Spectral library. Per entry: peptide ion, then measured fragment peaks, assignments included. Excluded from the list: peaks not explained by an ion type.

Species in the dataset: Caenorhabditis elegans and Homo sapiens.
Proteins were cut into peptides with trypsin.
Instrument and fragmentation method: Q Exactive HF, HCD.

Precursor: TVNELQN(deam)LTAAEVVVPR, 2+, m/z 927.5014
173.128 / 33 [a2];
175.118 / 77 [y1];
201.122 / 43 [b2];
272.171 / 71 [y2];
357.174 / 39 [int(NEL)];
371.239 / 24 [y3];
444.209 / 34 [b4];
769.456 / 28 [y7];
840.485 / 24 [y8];
1054.620 / 26 [y10];
1169.652 / 100 [y11];
1297.707 / 55 [y12]
Probability correct: 0.98